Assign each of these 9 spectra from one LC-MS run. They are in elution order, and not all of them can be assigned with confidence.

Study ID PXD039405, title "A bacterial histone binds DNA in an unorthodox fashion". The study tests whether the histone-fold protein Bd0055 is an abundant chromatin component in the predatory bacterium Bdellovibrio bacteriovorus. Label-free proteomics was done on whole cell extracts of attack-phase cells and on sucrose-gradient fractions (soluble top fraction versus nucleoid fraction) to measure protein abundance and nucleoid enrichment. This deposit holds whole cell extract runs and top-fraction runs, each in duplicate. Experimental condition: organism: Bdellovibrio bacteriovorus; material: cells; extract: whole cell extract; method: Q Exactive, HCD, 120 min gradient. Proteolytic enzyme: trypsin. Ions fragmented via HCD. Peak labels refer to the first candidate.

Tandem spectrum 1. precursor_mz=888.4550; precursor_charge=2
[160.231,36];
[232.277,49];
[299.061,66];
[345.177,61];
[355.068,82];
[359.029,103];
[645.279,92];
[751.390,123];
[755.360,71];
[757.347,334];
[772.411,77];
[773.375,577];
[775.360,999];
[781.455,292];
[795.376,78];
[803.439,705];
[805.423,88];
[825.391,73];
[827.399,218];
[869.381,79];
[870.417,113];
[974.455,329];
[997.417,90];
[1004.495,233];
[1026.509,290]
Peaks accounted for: none
Proposed peptides: unidentified

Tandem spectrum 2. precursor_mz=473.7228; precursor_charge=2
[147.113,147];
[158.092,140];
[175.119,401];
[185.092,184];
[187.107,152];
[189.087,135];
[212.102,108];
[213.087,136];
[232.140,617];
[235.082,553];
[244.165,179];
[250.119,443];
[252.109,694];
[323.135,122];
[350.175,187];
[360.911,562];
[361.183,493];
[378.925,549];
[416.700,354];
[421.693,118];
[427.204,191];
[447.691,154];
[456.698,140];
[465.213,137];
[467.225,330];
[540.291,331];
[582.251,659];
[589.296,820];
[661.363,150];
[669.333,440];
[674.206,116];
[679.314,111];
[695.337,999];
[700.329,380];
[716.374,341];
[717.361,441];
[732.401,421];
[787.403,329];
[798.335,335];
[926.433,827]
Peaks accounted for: {"175.119": "y1 +R", "467.225": "y3 +YE", "582.251": "y4 +D", "695.337": "y5 +L", "416.700": "y6++ +H", "252.109": "b2 +NH", "158.092": "y1-NH3", "235.082": "b2-NH3", "465.213": "parent-NH3++"}
Proposed peptides:
* NHLDYER, 0.90
Elemental formula: C40H59N13O14
Protein match: Ribosomal RNA small subunit methyltransferase J (rsmJ, Q6MQB7)
Location: 72-78
Taxon: Bdellovibrio bacteriovorus

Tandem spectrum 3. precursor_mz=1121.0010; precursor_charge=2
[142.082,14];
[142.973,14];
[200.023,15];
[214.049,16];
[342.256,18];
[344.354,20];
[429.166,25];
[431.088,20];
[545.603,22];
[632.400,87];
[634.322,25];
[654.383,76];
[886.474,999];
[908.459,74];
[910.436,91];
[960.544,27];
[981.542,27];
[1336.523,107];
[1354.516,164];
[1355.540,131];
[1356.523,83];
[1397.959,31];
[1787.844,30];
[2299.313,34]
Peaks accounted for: none
Proposed peptides: no confident match

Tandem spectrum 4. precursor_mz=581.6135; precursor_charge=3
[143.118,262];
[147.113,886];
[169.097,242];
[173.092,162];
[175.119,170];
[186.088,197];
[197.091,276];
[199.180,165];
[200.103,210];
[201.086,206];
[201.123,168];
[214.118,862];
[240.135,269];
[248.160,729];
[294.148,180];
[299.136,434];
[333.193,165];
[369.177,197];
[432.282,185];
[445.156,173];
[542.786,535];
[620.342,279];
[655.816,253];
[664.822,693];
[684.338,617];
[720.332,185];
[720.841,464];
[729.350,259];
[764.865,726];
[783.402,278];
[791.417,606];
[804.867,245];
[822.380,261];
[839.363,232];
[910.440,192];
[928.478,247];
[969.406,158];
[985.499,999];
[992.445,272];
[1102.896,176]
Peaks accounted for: none
Proposed peptides: unassigned

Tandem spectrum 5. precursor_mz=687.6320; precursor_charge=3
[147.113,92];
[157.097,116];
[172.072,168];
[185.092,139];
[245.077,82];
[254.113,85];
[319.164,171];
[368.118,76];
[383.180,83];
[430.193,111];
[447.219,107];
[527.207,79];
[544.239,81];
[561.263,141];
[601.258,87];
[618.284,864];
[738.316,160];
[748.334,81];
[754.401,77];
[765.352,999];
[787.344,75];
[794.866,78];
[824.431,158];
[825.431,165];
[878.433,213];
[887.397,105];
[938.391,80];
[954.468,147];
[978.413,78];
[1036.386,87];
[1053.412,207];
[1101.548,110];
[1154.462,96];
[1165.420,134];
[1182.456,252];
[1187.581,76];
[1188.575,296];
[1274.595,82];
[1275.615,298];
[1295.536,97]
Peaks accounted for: none
Proposed peptides: no reliable match

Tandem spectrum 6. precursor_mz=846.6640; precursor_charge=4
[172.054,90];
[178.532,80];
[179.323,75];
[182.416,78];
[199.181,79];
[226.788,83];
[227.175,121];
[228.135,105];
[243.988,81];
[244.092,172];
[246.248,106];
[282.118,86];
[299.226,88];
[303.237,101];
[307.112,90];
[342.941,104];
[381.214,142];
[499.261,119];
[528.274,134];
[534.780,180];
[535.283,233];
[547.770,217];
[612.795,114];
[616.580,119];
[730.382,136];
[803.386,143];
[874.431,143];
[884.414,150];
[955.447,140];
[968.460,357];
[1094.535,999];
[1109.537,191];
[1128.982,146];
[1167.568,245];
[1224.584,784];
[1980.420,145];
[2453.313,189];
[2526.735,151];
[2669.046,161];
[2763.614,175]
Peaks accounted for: none
Proposed peptides: unknown

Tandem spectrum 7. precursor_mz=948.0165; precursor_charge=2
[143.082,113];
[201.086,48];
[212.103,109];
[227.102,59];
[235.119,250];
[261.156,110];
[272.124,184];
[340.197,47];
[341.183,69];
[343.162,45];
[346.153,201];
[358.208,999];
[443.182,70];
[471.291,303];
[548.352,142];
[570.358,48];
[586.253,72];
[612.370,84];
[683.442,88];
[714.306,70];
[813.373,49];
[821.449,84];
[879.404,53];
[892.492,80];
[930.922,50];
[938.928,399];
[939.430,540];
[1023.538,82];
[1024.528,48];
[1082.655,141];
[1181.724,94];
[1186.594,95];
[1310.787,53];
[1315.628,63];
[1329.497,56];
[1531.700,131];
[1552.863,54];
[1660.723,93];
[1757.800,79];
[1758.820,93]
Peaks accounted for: none
Proposed peptides: unknown

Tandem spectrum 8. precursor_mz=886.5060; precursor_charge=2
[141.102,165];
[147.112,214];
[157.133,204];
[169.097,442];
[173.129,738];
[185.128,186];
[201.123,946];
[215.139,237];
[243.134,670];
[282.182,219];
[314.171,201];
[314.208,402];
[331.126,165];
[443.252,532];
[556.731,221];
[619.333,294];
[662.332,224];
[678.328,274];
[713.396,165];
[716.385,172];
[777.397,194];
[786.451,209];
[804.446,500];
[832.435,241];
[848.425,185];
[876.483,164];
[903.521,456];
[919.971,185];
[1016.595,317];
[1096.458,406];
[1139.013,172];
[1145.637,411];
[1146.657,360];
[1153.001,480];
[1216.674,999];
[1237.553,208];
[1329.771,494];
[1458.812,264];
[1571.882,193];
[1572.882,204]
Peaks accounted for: none
Proposed peptides: not identified

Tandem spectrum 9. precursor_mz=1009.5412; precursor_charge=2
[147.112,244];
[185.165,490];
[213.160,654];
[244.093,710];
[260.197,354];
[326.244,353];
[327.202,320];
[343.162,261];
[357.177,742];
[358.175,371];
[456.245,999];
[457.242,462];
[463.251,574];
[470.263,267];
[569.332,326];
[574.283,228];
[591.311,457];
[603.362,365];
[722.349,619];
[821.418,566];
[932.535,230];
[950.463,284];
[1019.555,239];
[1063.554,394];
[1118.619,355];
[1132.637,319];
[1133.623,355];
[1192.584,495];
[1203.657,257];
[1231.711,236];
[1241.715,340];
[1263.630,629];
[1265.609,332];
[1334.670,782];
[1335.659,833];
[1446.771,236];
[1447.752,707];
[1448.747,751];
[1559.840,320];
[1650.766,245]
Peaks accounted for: none
Proposed peptides: none found